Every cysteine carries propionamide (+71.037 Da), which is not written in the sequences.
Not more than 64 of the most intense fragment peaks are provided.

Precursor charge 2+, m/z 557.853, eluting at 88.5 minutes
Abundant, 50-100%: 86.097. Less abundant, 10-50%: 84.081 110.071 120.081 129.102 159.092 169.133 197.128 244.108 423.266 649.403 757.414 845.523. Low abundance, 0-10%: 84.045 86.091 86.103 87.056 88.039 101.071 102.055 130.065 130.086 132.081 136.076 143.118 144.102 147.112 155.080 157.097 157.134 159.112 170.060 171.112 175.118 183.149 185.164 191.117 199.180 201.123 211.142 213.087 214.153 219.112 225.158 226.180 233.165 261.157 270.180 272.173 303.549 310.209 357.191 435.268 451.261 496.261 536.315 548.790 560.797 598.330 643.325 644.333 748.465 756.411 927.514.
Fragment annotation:
* 86.097 = immonium L/I
* 120.081 = immonium F
* 845.523 = y7
* 649.403 = y5
* 129.102 = a2
* 169.133 = int(PV-CO)
* 197.128 = int(PV)
* 423.266 = y7^2
* 175.118 = y1
* 748.465 = y6
* 157.097 = b2
* 536.315 = y4
* 270.180 = b3
* 233.165 = int(FL-CO)
* 183.149 = int(IP-CO)
* 261.157 = int(FL)
* 435.268 = y3
* 211.142 = int(IP)
Peptide matches: {"GVIPVLTFLR": "99%"}
Calculated mass: 1113.6910 Da
Matched intensity: 56%
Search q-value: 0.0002
Cleavage: one end was not made by the enzyme

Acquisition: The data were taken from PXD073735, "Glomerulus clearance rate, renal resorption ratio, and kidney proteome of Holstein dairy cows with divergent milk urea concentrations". Sampled organism(s): Bos taurus. Experimental condition: strain: German Holstein; material: kidney cortex and medulla; medium: total mixed ration, 15% crude protein. The proteins were cleaved with trypsin. The data come from Q Exactive HF.